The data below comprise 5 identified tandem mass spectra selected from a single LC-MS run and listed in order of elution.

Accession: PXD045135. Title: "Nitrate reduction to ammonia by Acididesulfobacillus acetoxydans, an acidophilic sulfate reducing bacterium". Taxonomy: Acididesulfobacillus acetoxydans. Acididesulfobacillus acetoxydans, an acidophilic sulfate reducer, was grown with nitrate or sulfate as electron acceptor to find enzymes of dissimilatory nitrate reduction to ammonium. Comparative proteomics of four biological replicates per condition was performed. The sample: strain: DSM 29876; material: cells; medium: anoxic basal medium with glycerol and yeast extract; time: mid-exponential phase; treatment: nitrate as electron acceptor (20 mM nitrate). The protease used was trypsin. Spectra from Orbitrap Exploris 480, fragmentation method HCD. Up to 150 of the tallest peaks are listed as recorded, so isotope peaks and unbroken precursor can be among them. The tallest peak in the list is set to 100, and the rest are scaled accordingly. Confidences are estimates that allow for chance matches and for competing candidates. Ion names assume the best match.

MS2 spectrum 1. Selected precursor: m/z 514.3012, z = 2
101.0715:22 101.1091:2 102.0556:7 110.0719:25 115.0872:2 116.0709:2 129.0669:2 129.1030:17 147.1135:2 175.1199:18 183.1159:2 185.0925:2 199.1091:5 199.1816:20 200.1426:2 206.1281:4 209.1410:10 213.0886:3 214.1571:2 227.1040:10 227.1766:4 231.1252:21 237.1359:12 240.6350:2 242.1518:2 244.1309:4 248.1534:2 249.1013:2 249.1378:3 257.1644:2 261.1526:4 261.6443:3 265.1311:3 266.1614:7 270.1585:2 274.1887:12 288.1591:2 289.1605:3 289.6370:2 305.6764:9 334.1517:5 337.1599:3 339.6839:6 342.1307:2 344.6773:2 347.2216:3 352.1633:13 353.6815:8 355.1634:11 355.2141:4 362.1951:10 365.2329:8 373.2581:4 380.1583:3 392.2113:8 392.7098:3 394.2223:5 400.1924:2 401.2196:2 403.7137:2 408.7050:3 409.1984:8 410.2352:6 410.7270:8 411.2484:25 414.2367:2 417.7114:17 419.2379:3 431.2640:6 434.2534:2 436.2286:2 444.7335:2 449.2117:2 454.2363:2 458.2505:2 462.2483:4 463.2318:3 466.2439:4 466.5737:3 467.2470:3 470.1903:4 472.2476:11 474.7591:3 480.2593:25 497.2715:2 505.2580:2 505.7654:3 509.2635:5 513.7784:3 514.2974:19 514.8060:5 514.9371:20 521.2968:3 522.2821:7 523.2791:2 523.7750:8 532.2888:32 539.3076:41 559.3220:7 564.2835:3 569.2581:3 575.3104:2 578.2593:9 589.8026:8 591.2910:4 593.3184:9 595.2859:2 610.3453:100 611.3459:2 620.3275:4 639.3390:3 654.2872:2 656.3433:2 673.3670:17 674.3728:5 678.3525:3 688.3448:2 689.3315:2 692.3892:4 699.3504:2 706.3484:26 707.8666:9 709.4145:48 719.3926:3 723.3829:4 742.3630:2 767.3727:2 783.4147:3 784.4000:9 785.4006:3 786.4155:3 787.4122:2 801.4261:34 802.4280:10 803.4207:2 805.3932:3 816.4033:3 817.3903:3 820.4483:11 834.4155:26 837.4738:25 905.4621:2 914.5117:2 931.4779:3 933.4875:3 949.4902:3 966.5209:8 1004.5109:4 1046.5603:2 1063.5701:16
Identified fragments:
175.1199 → y1 +R
274.1887 → y2 +V
373.2581 → y3 +V
559.3220 → y5 +GE
673.3670 → y6 +N
801.4261 → y7 +Q
401.2196 → y7^2
914.5117 → y8 +I
227.1766 → b2 +LI
257.1644 → y2-NH3
656.3433 → y6-NH3
783.4147 → y7-H2O
784.4000 → y7-NH3
392.2113 → y7-H2O^2
199.1816 → a2
514.2974 → p^2
101.0715 → Imm-Q
102.0556 → Imm-E
392.7098 → y7-H2O^2 isotope
674.3728 → y6 isotope
785.4006 → y7-NH3 isotope
802.4280 → y7 isotope
Interpretation: LIQNGEVVR (90%)
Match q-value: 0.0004
Source protein: Arginine--tRNA ligase (argS, A0A8S0W6D8)
Probably mixed in: KHVDPEQVAQHVR/3 at m/z 514.95, with b2 266.1614, b3 365.2329, y3 411.2484, b4 480.2593, y4 539.3076, y5 610.3453, y6 709.4145, b7 834.4155, y7 837.4738, b8 933.4875, y8 966.5209, y9 1063.5701

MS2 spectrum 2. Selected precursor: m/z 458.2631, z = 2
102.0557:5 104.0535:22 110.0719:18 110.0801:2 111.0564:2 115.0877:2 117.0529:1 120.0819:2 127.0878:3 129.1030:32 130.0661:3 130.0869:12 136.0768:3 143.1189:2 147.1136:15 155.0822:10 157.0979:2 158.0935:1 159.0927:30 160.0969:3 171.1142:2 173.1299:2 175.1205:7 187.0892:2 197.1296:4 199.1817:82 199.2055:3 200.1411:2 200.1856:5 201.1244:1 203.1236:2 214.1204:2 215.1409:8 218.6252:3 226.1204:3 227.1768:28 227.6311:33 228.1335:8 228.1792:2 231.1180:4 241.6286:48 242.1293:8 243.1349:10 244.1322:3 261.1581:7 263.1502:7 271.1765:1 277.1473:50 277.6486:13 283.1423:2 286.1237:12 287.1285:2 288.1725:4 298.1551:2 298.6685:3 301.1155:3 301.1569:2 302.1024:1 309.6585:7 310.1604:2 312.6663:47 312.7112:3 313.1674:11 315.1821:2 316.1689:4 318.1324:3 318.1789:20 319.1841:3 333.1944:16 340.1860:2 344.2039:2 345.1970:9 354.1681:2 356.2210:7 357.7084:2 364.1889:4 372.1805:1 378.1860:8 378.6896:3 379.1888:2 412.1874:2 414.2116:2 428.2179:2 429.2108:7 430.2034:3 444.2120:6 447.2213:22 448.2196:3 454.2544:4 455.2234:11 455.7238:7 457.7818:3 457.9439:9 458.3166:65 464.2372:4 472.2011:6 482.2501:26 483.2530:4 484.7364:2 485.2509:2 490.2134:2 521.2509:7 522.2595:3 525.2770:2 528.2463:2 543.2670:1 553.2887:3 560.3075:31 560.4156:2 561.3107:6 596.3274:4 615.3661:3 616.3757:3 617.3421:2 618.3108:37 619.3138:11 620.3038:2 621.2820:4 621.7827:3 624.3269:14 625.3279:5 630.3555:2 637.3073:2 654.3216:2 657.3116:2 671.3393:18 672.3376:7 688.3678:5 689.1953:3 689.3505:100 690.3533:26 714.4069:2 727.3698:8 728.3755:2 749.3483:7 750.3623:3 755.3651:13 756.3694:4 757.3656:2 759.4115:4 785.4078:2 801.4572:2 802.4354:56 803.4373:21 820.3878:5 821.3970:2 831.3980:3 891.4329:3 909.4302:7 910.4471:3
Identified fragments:
147.1136 → y1 +K
261.1581 → y2 +N
318.1789 → y3 +G
447.2213 → y4 +E
560.3075 → y5 +I
689.3505 → y6 +E
802.4354 → y7 +L
227.1768 → b2 +IL
356.2210 → b3 +E
129.1030 → y1-H2O
130.0869 → y1-NH3
244.1322 → y2-NH3
429.2108 → y4-H2O
671.3393 → y6-H2O
785.4078 → y7-NH3
199.1817 → a2
301.1155 → EGN internal
354.1681 → EIE-H2O internal
372.1805 → EIE internal
102.0557 → Imm-E
200.1856 → a2 isotope
228.1792 → b2 isotope
319.1841 → y3 isotope
561.3107 → y5 isotope
672.3376 → y6-H2O isotope
690.3533 → y6 isotope
803.4373 → y7 isotope
Interpretation: ILEIEGNK (99%)
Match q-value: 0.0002
Source protein: 3-hydroxyacyl-[acyl-carrier-protein] dehydratase FabZ (fabZ, A0A8S0WKZ2)
Probably mixed in: RTSHAAMPGMWK/3 at m/z 458.23, with y2 333.1944, y3 464.2372, b4 482.2501, b5 553.2887, y5 618.3108, b6 624.3269, y6 749.3483, b7 755.3651, y7 820.3878, y8 891.4329

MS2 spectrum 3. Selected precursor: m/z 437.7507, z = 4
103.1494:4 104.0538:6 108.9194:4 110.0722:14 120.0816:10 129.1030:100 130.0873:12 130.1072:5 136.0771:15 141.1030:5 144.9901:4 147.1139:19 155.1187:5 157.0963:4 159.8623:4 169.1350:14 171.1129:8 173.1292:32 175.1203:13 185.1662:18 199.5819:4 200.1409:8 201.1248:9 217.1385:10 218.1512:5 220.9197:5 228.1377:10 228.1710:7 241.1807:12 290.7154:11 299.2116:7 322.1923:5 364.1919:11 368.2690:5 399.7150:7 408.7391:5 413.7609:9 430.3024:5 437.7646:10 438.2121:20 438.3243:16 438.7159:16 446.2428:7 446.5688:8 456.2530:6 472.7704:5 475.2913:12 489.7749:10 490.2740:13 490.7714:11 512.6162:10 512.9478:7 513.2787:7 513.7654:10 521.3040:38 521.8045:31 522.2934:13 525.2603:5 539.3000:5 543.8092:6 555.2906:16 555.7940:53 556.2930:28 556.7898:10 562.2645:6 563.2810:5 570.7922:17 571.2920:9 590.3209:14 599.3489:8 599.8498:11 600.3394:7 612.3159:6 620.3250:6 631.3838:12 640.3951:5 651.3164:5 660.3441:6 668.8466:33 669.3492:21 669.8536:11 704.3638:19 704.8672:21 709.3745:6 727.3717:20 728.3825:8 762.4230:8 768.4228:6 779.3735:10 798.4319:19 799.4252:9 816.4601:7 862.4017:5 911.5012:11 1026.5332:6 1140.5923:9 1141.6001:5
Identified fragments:
147.1139 → y1 +K
218.1512 → y2 +A
475.2913 → y5 +LGS
590.3209 → y6 +D
727.3717 → y7 +H
364.1919 → y7^2
798.4319 → y8 +A
399.7150 → y8^2
911.5012 → y9 +L
456.2530 → y9^2
1026.5332 → y10 +D
513.7654 → y10^2
1140.5923 → y11 +N
570.7922 → y11^2
620.3250 → y12^2 +V
668.8466 → y13^2 +P
446.2428 → y13^3
704.3638 → y14^2 +A
768.4228 → y15^2 +K
512.6162 → y15^3
129.1030 → y1-H2O
130.0873 → y1-NH3
200.1409 → y2-H2O
201.1248 → y2-NH3
709.3745 → y7-H2O
562.2645 → y11-NH3^2
660.3441 → y13-NH3^2
185.1662 → a2
299.2116 → VKA internal
322.1923 → LAH internal
110.0722 → Imm-H
130.1072 → y1-H2O isotope
512.9478 → y15^3 isotope
513.2787 → y15^3 2nd isotope
571.2920 → y11^2 isotope
669.3492 → y13^2 isotope
669.8536 → y13^2 2nd isotope
704.8672 → y14^2 isotope
1141.6001 → y11 isotope
Interpretation: IVKAPVNDLAHDLGSAK (99%)
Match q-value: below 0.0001
Source protein: Pyruvate ferredoxin/flavodoxin oxidoreductase protein (DEACI_0623, A0A8S0XV34)

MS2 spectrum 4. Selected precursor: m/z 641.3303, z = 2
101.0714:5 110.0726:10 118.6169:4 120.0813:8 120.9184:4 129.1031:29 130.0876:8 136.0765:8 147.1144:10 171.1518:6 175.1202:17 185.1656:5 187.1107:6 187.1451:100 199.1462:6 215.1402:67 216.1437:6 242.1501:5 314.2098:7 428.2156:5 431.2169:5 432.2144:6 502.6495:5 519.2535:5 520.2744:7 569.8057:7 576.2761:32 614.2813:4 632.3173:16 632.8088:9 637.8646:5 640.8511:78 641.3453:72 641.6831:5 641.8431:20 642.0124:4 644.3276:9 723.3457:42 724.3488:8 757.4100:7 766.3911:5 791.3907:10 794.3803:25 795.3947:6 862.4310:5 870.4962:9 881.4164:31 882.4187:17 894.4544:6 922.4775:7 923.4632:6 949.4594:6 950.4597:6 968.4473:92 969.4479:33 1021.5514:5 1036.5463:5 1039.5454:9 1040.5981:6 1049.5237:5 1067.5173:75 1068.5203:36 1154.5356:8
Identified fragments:
175.1202 → y1 +R
519.2535 → y5
576.2761 → y6 +G
723.3457 → y7 +F
794.3803 → y8 +A
881.4164 → y9 +S
968.4473 → y10 +S
1067.5173 → y11 +V
215.1402 → b2 +TI
314.2098 → b3 +V
187.1451 → a2
632.3173 → p-H2O^2
632.8088 → p-NH3^2
187.1107 → VS internal
120.0813 → Imm-F
216.1437 → b2 isotope
724.3488 → y7 isotope
882.4187 → y9 isotope
969.4479 → y10 isotope
1068.5203 → y11 isotope
Interpretation: TIVSSAFGSAGER (99%)
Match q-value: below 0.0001
Source protein: methylmalonate-semialdehyde dehydrogenase (CoA acylating) (DEACI_1159, A0A8S0Y2B4)

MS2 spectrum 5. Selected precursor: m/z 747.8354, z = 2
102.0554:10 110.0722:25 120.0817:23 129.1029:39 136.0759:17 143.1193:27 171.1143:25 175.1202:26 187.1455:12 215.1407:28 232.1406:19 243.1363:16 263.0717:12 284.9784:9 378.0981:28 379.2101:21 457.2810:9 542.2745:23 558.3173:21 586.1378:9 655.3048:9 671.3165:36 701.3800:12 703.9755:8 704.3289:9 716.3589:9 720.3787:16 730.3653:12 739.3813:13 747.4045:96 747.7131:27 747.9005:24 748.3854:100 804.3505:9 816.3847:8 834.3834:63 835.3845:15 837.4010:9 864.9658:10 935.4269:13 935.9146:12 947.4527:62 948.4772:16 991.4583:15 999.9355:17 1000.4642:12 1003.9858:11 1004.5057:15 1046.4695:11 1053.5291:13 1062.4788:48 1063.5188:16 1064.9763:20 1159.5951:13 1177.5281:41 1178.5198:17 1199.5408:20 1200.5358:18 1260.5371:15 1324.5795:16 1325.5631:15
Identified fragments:
175.1202 → y1 +R
232.1406 → y2 +G
379.2101 → y3 +F
542.2745 → y4 +Y
671.3165 → y5 +E
834.3834 → y6 +Y
947.4527 → y7 +L
1062.4788 → y8 +D
1177.5281 → y9 +D
1324.5795 → y10 +M[Oxidation]
171.1143 → b2 +AV
816.3847 → y6-H2O
143.1193 → a2
263.0717 → M[Oxidation]D internal
378.0981 → M[Oxidation]DD internal
102.0554 → Imm-E
120.0817 → Imm-F
136.0759 → Imm-Y
835.3845 → y6 isotope
Interpretation: AVM[Oxidation]DDLYEYFGR (99%)
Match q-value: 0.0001
Source protein: Sulfite reductase (NADPH) (DEACI_0669, A0A8S0X3E4)